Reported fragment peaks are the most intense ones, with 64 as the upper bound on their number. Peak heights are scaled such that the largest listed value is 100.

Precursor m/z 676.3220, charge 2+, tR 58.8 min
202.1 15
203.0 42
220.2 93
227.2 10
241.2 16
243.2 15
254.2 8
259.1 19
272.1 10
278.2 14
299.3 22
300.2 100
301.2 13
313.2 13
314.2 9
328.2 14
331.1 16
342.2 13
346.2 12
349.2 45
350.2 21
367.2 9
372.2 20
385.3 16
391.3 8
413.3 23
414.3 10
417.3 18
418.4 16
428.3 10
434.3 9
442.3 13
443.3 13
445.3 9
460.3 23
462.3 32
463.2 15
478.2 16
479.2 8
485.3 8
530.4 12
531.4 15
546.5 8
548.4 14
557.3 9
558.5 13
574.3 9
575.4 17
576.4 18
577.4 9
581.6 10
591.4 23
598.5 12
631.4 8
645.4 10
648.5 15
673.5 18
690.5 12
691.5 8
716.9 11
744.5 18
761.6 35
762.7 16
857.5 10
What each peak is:
- y(2), 220.2
- y(3), 349.2
- y(4), 478.2
- y(5), 591.4
- b(3), 300.2
- b(4), 413.3
- b(5), 576.4
- b(6), 690.5
- b(7), 761.6
- y(3)-H2O, 331.1
- y(5)-NH3, 574.3
- y(6)-NH3, 645.4
- b(7)-NH3, 744.5
- b(8)-NH3, 857.5
- a(4), 385.3
- b(5) iso1, 577.4
- b(7) iso1, 762.7
Shortlist:
  ADLLYNAIEESN | 0.99
Modified residues: none
Intensity explained: 42%
Backbone bonds with an ion: 8 of 11
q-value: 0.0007
Residues the ladder does not order: A1-L3, S11-N12

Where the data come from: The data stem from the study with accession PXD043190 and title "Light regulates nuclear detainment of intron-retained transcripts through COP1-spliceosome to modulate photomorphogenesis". The specimen is from Arabidopsis thaliana. Recorded for this sample: genotype: DCS4 overexpression (Flag tag); treatment: immunoprecipitation bait DCS4 (Flag tag). The enzyme used for digestion was trypsin. The mass spectrometer used was Orbitrap Fusion, with HCD as the fragmentation method. Fragment masses are of low resolution, good to about 0.5 m/z.